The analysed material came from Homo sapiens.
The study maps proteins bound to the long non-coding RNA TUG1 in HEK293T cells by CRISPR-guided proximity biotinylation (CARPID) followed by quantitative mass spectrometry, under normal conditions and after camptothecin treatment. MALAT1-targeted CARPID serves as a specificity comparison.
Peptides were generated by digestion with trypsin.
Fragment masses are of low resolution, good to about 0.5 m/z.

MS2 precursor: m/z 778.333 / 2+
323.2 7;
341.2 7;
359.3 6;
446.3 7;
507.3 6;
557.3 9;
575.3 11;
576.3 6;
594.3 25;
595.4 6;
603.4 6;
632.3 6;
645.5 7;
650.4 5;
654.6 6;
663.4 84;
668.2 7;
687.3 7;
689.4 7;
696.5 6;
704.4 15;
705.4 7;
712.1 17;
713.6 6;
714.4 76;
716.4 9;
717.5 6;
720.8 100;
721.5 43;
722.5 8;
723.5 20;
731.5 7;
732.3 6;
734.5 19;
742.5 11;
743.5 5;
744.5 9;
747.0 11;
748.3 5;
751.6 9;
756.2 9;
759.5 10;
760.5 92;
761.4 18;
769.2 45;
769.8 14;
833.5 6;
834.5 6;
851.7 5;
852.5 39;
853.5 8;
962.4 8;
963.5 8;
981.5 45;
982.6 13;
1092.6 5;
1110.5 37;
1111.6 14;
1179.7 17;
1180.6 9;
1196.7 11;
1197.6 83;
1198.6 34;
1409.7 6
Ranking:
1. N[+0.9840]DKSEEEQ[+0.9840]SSSSVK (secure, 98%)
Mods: deamidation on N1 and deamidation on Q8 | Chemical formula: C60H98N16O32 | Monoisotopic mass: 1554.6533 Da | Species: Homo sapiens
Ions assigned:
* 341.2 = b3-H2O+
* 359.3 = b3+
* 446.3 = b4+
* 507.3 = y5+
* 557.3 = b5-H2O+
* 575.3 = b5+
* 594.3 = y6+
* 595.4 = y6+ M+1
* 663.4 = y12++
* 687.3 = b6-NH3+
* 704.4 = b6+
* 720.8 = y13++
* 723.5 = y7+
* 769.2 = precursor-H2O++
* 833.5 = b7+
* 852.5 = y8+
* 853.5 = y8+ M+1
* 962.4 = b8+
* 981.5 = y9+
* 982.6 = y9+ M+1
* 1092.6 = y10-H2O+
* 1110.5 = y10+
* 1111.6 = y10+ M+1
* 1197.6 = y11+
* 1198.6 = y11+ M+1
* 1409.7 = b13+